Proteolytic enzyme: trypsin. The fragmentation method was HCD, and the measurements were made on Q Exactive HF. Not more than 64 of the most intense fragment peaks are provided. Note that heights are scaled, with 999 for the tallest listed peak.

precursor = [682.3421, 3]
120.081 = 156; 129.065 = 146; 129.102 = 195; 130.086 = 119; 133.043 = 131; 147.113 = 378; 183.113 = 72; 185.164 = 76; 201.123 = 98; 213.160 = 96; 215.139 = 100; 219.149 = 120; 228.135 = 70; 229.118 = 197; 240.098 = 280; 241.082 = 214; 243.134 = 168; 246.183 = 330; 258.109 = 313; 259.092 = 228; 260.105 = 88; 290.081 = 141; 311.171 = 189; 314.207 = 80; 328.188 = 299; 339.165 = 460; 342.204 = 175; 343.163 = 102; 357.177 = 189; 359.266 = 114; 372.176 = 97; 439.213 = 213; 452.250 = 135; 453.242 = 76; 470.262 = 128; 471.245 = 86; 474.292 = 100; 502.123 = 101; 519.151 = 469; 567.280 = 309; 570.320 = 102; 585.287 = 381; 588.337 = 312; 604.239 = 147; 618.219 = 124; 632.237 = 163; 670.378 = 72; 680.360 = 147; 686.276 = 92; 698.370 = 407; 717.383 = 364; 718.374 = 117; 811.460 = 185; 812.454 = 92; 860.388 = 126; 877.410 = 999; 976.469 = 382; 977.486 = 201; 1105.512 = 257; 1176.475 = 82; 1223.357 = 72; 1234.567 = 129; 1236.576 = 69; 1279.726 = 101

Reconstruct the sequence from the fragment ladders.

The precursor appears at m/z 682.3421 with charge 3+; its neutral mass is 2044.004 Da.

From the C-terminus, the y series, with water plus one proton (19.018) as its origin:
y1 147.113: +128.095 = K
y2 246.183: +99.070 = V
y3 359.266: +113.083 = L/I
y4 474.292: +115.026 = D
y5 588.337: +114.045 = N
y6 717.383: +129.046 = E
y7 877.410: +160.027 = C(+57.02)
y8 976.469: +99.059 = V
y9 1105.512: +129.043 = E
y10 1234.567: +129.055 = E
Last y -> MH+ (whole peptide): 810.44 = an unresolved gap

b ions in order from the N-terminus, measured from a proton (1.007):
b2 258.109: +257.102 = maybe A + W, or C(+57.02) + P, or E + Q; order not shown
b3 357.177: +99.068 = V
b4 470.262: +113.085 = L/I
b5 585.287: +115.025 = D
b6 698.370: +113.083 = L/I
b7 811.460: +113.090 = L/I

So far the sequence reads {257.102}VLDLLEEVC[+57.0215]ENDLVK, with masses in place of the unread parts. Each L may be isoleucine.

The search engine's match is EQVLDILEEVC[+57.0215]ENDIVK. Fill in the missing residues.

EQ weighs 257.101, for the gap of 257.102.
Total: 2044.003 Da calculated, 2044.004 Da from the precursor.

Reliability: very high
Peak labels:
877.410,y7+
519.151,internal-C[+57.0215]END
339.165,b3-H2O+
698.370,b6+
976.469,y8+
585.287,b5+
147.113,y1+
717.383,y6+
246.183,y2+
258.109,b2+
588.337,y5+
567.280,b5-H2O+
328.188,internal-VLD
240.098,b2-H2O+
1105.512,y9+
259.092,internal-EE
241.082,b2-NH3+
439.213,y7++
229.118,internal-LD
129.102,y1-H2O+
357.177,b3+
811.460,b7+
342.204,internal-LDI
243.134,internal-LE
680.360,b6-H2O+
290.081,internal-C[+57.0215]E
452.250,b4-H2O+
133.043,imm C(cam)
1234.567,y10+
470.262,b4+
860.388,y7-NH3+
130.086,y1-NH3+
359.266,y3+
343.163,internal-NDI
570.320,y5-H2O+
215.139,internal-LE-CO
474.292,y4+
201.123,internal-LD-CO
372.176,internal-LEE
213.160,internal-VL
260.105,internal-VC[+57.0215]
471.245,internal-DILE
185.164,internal-VL-CO
453.242,b4-NH3+
670.378,a6+
228.135,internal-QV